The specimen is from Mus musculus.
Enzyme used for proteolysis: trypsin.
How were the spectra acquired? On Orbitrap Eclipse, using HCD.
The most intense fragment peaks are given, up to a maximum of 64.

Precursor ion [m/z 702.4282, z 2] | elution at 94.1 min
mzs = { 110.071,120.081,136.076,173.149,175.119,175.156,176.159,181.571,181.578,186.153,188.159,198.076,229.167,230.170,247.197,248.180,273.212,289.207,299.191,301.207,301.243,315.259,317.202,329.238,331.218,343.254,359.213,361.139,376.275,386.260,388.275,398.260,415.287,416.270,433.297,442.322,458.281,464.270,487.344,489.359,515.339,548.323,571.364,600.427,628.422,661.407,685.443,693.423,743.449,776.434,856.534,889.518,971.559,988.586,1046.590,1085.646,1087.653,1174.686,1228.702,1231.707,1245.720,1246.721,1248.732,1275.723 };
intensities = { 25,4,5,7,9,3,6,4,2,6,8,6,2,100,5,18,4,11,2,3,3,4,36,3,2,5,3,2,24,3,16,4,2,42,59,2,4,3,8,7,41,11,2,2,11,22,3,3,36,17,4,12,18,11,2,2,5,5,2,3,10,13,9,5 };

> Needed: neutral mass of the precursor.
Neutral mass = 2 × (m/z − 1.00728) = 1402.842 Da.

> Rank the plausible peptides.
[TMT6plex]-SVVIDLDGK[TMT6plex]
Confidence: 0.99

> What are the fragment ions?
[(230.17, "tag ion"), (289.21, "a1"), (317.20, "b1"), (376.28, "y1"), (388.28, "a2"), (398.26, "b2-H2O"), (415.29, "y2-H2O"), (416.27, "b2"), (433.30, "y2"), (487.34, "a3"), (515.34, "b3"), (548.32, "y3"), (600.43, "a4"), (628.42, "b4"), (661.41, "y4"), (693.42, "parent-H2O^2+"), (743.45, "b5"), (776.43, "y5"), (856.53, "b6"), (889.52, "y6"), (971.56, "b7"), (988.59, "y7"), (1087.65, "y8")]

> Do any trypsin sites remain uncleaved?
The peptide contains none.

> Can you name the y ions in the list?
y1, y2, y3, y4, y5, y6, y7 and y8.

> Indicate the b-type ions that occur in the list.
b1, b2, b3, b4, b5, b6 and b7.

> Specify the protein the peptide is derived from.
Contactin-associated protein-like 4 (Cntnap4, Q99P47), residues 183 to 191.